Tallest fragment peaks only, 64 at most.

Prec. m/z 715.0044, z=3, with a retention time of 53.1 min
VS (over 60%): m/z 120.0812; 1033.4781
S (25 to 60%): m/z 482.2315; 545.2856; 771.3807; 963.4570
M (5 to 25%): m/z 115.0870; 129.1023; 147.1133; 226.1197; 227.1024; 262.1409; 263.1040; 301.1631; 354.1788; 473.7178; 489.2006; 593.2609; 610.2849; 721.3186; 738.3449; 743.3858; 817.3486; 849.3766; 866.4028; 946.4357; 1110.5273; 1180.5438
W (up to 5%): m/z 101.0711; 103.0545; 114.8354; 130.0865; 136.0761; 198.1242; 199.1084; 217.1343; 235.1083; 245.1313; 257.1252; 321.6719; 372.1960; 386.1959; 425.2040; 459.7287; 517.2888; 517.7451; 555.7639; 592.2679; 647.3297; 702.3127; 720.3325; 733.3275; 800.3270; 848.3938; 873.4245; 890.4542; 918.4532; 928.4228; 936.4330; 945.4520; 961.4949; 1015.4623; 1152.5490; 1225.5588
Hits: {"SGRPFPEFDFPQQQGYDK": "99%"}
Modifications: none
Calculated monoisotopic mass: 2141.9807 Da
Precursor mass error: +5.0 ppm
Matched intensity: 93%
Backbone bonds with an ion: 14 of 17
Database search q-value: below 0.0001
Protein match: Protein MSS51, mitochondrial (MSS51, P32335)
Residues: 137-154
Precursor neutral mass: 2141.991 Da
Residues the ladder does not order: S1-R3, P4-F5
Interpreted peaks: 101.0711 immonium Q, 120.0812 immonium F, 129.1023 y1-H2O, 130.0865 y1-NH3, 136.0761 immonium Y, 147.1133 y1, 198.1242 internal-PQ-CO, 199.1084 internal-PE-CO, 217.1343 internal-PF-CO, 226.1197 internal-PQ, 227.1024 internal-PE, 235.1083 internal-FD-CO, 245.1313 internal-PF, 257.1252 internal-QQ, 262.1409 y2, 263.1040 internal-FD, 301.1631 b3, 321.6719 b6^2, 354.1788 internal-PQQ, 386.1959 b7^2, 425.2040 y3, 459.7287 b8^2, 473.7178 y8-NH3^2, 482.2315 y4, 489.2006 internal-PEFD, 517.2888 a5, 545.2856 b5, 555.7639 y9^2, 593.2609 y5-NH3, 610.2849 y5, 720.3325 y6-H2O, 721.3186 y6-NH3, 733.3275 internal-PFPEFD, 738.3449 y6, 743.3858 a7, 771.3807 b7, 848.3938 y7-H2O, 849.3766 y7-NH3, 866.4028 y7, 890.4542 a8, 918.4532 b8, 945.4520 y8-H2O, 946.4357 y8-NH3, 963.4570 y8, 1015.4623 b9-H2O, 1033.4781 b9, 1110.5273 y9, 1152.5490 a10, 1180.5438 b10, 1225.5588 y10

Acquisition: The sample was taken from Saccharomyces cerevisiae. Recorded for this sample: material: mitochondria; genotype: wild type; method: Orbitrap Exploris 480, DDA positive mode. Proteolysis was carried out with trypsin. Fragmented using HCD.